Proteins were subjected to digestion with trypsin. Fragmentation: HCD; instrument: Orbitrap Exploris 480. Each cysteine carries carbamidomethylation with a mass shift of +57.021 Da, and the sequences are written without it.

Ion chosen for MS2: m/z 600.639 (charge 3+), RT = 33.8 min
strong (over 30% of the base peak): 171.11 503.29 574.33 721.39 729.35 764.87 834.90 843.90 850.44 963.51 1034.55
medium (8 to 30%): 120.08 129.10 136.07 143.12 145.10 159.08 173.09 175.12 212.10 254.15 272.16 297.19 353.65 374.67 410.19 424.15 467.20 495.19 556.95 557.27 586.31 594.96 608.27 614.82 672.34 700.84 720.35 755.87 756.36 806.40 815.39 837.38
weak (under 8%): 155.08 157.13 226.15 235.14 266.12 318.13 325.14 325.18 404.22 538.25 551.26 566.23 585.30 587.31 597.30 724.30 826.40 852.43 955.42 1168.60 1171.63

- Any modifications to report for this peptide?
  Yes, the peptide has deamidation on N7.

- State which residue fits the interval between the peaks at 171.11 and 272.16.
  The observed gap, 101.05, agrees with the residue mass of threonine (T), 101.05.

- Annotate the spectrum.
  175.12	y(1) +R
503.29	y(5)
574.33	y(6) +A
721.39	y(7) +F
850.44	y(8) +E
963.51	y(9) +I
1034.55	y(10) +A
586.31	y(11)^2+ +H
614.82	y(12)^2+ +G
672.34	y(13)^2+ +N(+0.98)
700.84	y(14)^2+ +G
729.35	y(15)^2+ +G
764.87	y(16)^2+ +A
815.39	y(17)^2+ +T
843.90	y(18)^2+ +G
171.11	b(2) +IG
272.16	b(3) +T
837.38	b(10)
720.35	y(15)-H2O^2+
755.87	y(16)-H2O^2+
756.36	y(16)-NH3^2+
806.40	y(17)-H2O^2+
834.90	y(18)-H2O^2+
254.15	b(3)-H2O
325.18	b(4)-H2O
374.67	b(9)-H2O^2+
410.19	b(10)-H2O^2+
143.12	a(2)
594.96	prec-NH3^3+
145.10	int TA-CO
155.08	int TA-H2O
159.08	int GT
173.09	int TA
266.12	int GHA
120.08	imm. F

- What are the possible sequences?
  IGTAGGN(+0.98)GHAIEFAGSAIR
Probability: 0.99
Other contenders: none

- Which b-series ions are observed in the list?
  b2, b3 and b10.